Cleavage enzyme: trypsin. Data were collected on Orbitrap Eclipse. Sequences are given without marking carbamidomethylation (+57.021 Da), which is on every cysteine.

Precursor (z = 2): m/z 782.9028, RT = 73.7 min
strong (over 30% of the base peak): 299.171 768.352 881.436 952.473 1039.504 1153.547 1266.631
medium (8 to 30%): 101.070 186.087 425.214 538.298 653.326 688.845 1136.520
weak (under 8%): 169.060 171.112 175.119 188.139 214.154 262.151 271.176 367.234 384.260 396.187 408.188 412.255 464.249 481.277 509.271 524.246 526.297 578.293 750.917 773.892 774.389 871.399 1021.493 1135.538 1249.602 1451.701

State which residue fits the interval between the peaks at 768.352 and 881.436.
Gap of 113.084 observed, consistent with residue mass 113.084 for leucine or isoleucine (L/I).

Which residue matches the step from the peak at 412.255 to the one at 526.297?
The separation is 114.042, consistent with asparagine (N) at residue mass 114.043.

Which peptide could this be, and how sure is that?
1. IGQLNSAIDN[Deamidated]IYSR (0.99)

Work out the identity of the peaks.
imm(Q) at 101.070, b2 at 171.112, y1 at 175.119, int(GQ) at 186.087, y2 at 262.151, a3 at 271.176, b3 at 299.171, a4 at 384.260, y3-NH3 at 408.188, b4 at 412.255, y3 at 425.214, b5-NH3 at 509.271, b5 at 526.297, y4 at 538.298, y5 at 653.326, y12-H2O^2 at 688.845, y6 at 768.352, parent-H2O^2 at 773.892, parent-NH3^2 at 774.389, y7 at 881.436, y8 at 952.473, y9-H2O at 1021.493, y9 at 1039.504, y10-H2O at 1135.538, y10-NH3 at 1136.520, y10 at 1153.547, y11-NH3 at 1249.602, y11 at 1266.631, y13 at 1451.701

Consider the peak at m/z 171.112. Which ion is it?
Peak at m/z 171.112, assigned b2: the first 2 residues (IG), charge 1+.

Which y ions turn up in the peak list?
y1, y2, y3, y4, y5, y6, y7, y8, y9, y10, y11 and y13.

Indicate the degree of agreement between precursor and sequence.
m/z (calc) = 782.9019; error = +1.1 ppm.

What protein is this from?
Uncharacterized protein (KIW84_024496, A0A9D5B7S8, Pisum sativum), residues 138 to 151.